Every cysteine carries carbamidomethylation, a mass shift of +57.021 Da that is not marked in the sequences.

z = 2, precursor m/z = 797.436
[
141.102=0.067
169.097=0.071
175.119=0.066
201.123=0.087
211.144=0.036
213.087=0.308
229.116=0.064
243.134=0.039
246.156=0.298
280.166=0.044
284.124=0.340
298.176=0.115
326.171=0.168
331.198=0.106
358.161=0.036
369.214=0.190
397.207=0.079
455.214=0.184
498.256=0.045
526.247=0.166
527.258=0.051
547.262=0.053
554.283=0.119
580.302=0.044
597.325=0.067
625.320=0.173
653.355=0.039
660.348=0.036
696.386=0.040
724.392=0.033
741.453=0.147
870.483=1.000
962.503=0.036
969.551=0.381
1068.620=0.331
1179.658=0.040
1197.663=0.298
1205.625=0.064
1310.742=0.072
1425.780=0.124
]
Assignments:
y1+	175.12
y2+	246.16
y4+	547.26
y5+	660.35
y7+	870.48
y8+	969.55
y9+	1068.62
y10+	1197.66
y11+	1310.74
y12+	1425.78
b2+	169.10
b3+	284.12
b4+	397.21
b5+	526.25
b6+	625.32
b7+	724.39
y10-H2O+	1179.66
a2+	141.10
a4+	369.21
a5+	498.26
a6+	597.33
DI-CO internal	201.12
PL internal	211.14
PD internal	213.09
DI internal	229.12
IE internal	243.13
PDI internal	326.17
DIE internal	358.16
PDIE internal	455.21
PDIEV internal	554.28
PDIEVV internal	653.36
Putative peptide: APDIEVVPLIWDAR 99%
Molecular formula: C74H116N18O21 | Monoisotopic mass: 1592.8562 Da | Share of listed intensity explained: 89% | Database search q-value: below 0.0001 | Protein match: UgpQ protein (ugpQ, Q6MJG0) | Species: Bdellovibrio bacteriovorus | Precursor neutral mass: 1592.857 Da | Residues the ladder does not order: A1-P2, P8-L9, W11-D12

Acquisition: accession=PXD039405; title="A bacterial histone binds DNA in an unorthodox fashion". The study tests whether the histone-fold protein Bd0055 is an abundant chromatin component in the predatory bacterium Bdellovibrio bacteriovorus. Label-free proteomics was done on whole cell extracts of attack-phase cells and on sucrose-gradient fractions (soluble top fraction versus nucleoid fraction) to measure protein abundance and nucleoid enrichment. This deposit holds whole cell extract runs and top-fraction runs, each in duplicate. Sample conditions: organism: Bdellovibrio bacteriovorus; material: cells; extract: whole cell extract; method: Q Exactive, HCD, 120 min gradient. Digestion was done with trypsin. Fragmentation = HCD.